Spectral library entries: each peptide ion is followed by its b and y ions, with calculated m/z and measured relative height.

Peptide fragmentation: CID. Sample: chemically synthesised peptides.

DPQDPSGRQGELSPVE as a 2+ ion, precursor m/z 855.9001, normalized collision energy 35
pk 247.129 1 y2
pk 341.146 7 b3
pk 344.182 38 y3
pk 427.194 1 b8^2
pk 431.214 26 y4
pk 456.173 33 b4
pk 491.223 1 b9^2
pk 536.275 1 y10^2
pk 544.298 4 y5
pk 553.225 2 b5
pk 584.255 2 b11^2
pk 628.318 5 y12^2
pk 640.257 6 b6
pk 640.797 6 b12^2
pk 673.340 4 y6
pk 684.313 23 b13^2
pk 697.279 3 b7
pk 730.362 7 y7
pk 732.839 21 b14^2
pk 749.860 14 y14^2
pk 782.374 100 b15^2
pk 798.387 32 y15^2
pk 853.380 1 b8
pk 858.420 1 y8
pk 981.438 8 b9
pk 1014.521 2 y9
pk 1038.460 6 b10
pk 1071.543 6 y10
pk 1158.575 3 y11
pk 1167.503 16 b11
pk 1255.628 61 y12
pk 1280.587 55 b12
pk 1367.619 84 b13
pk 1370.655 13 y13
pk 1498.713 1 y14
pk 1563.740 1 b15

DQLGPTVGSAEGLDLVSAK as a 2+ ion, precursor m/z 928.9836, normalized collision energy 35
pk 305.182 6 y3
pk 357.177 4 b3
pk 404.250 4 y4
pk 414.198 5 b4
pk 466.258 1 y9^2
pk 511.251 1 b5
pk 517.334 5 y5
pk 545.293 1 y11^2
pk 612.299 4 b6
pk 623.338 3 y13^2
pk 632.361 8 y6
pk 711.367 27 b7
pk 722.388 19 y15^2
pk 745.445 5 y7
pk 750.899 20 y16^2
pk 768.389 4 b8
pk 802.467 13 y8
pk 807.441 45 y17^2
pk 855.421 10 b9
pk 871.470 26 y18^2
pk 931.509 1 y9
pk 1002.547 9 y10
pk 1055.500 4 b11
pk 1089.579 15 y11
pk 1112.522 4 b12
pk 1146.600 100 y12
pk 1225.606 5 b13
pk 1245.668 10 y13
pk 1340.633 3 b14
pk 1346.716 2 y14
pk 1443.769 12 y15
pk 1453.717 2 b15
pk 1500.790 11 y16
pk 1552.785 5 b16
pk 1613.875 2 y17
pk 1639.817 1 b17
pk 1710.854 2 b18

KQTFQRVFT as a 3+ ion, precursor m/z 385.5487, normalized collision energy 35
pk 120.066 100 y1
pk 129.084 36 b2^2
pk 253.142 22 b4^2
pk 257.161 25 b2
pk 267.134 32 y2
pk 317.171 32 b5^2
pk 325.685 26 y5^2
pk 358.208 47 b3
pk 366.202 10 y3
pk 395.222 38 b6^2
pk 399.219 7 y6^2
pk 444.756 93 b7^2
pk 505.277 45 b4
pk 513.772 18 y8^2
pk 522.303 40 y4
pk 633.336 9 b5
pk 650.362 39 y5
pk 789.437 1 b6